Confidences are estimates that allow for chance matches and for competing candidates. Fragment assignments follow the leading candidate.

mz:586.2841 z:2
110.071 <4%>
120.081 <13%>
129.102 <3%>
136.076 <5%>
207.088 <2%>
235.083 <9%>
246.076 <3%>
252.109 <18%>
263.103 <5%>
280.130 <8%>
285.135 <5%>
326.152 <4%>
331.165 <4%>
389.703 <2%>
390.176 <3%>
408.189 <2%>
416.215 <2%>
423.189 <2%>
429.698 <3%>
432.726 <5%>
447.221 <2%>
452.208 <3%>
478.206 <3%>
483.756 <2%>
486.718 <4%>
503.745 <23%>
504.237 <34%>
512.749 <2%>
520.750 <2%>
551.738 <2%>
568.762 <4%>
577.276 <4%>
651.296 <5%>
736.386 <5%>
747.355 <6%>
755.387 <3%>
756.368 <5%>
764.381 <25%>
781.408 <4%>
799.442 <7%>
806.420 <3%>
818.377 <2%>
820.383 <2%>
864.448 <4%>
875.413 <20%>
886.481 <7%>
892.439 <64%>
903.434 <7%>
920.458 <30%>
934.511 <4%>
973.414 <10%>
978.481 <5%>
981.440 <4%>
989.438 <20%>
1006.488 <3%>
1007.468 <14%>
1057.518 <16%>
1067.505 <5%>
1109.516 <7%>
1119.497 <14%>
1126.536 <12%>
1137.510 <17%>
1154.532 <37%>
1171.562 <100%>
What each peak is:
m/z 280.130: y(2) +NF
m/z 408.189: y(3) +Q
m/z 806.420: y(6) +REL
m/z 920.458: y(7) +N
m/z 1057.518: y(8) +H
m/z 252.109: b(2) +NH
m/z 651.296: b(5) +NRE
m/z 326.152: b(5)^2+
m/z 764.381: b(6) +L
m/z 892.439: b(7) +Q
m/z 1006.488: b(8) +N
m/z 503.745: b(8)^2+
m/z 263.103: y(2)-17
m/z 390.176: y(3)-18
m/z 903.434: y(7)-17
m/z 520.750: y(8)-17^2+
m/z 235.083: b(2)-17
m/z 747.355: b(6)-17
m/z 875.413: b(7)-17
m/z 736.386: a(6)
m/z 864.448: a(7)
m/z 978.481: a(8)
m/z 577.276: p-18^2+
m/z 1171.562: p
m/z 110.071: H immonium
m/z 120.081: F immonium
Putative peptide: NHNRELQNF 99%
Mods: none; Elemental formula: C49H74N18O16; Calculated monoisotopic mass: 1170.5530 Da; Organism: Homo sapiens; Order not fixed by the main ion series: R4-E5

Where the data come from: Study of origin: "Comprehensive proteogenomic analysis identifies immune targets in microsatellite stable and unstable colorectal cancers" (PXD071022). The sample was obtained from Homo sapiens. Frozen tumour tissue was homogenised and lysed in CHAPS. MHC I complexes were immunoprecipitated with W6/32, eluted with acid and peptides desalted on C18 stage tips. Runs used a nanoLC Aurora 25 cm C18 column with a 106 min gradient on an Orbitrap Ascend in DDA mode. No protease digestion was performed before the peptides were measured. Note that the instrument was Orbitrap Ascend.